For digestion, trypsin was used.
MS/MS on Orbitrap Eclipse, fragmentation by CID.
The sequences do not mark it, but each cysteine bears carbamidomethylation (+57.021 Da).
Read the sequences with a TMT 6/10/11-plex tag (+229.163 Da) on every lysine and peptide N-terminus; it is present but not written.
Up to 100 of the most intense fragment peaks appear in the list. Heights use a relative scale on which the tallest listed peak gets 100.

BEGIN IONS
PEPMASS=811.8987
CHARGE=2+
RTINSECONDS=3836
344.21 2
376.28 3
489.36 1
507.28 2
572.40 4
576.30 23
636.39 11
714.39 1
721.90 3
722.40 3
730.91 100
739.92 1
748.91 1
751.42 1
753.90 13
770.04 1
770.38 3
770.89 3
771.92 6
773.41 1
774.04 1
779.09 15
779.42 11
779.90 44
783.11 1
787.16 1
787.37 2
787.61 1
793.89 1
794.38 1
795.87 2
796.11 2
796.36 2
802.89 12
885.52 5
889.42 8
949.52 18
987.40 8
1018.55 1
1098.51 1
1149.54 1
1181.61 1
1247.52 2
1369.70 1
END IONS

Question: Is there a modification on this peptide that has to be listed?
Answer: Modified: yes (phosphorylation on S3 and oxidation on M7).

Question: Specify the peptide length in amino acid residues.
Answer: 9 amino acid residues.

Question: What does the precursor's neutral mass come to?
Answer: Multiplying (m/z − 1.00728) by 2 gives a neutral mass of 1621.783 Da.

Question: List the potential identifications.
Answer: NYS(ph)PTDM(ox)IK - almost certain

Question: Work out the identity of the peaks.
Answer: 344.21 [b1]; 376.28 [y1]; 489.36 [y2]; 507.28 [b2]; 572.40 [y3-CH4SO]; 576.30 [b3-H3PO4]; 636.39 [y3]; 751.42 [y4]; 779.90 [p-CH4SO++]; 802.89 [p-H2O++]; 885.52 [y6-CH4SO]; 889.42 [b6-H3PO4]; 949.52 [y6]; 987.40 [b6]; 1018.55 [y7-H3PO4]; 1098.51 [y7-H2O]; 1149.54 [b8-H3PO4]; 1181.61 [y8-H3PO4]; 1247.52 [b8]

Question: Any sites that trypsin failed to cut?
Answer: It has none.

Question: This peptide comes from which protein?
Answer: peptidylprolyl isomerase (PF3D7_0812500, Q8IAW1), residues 412 to 420.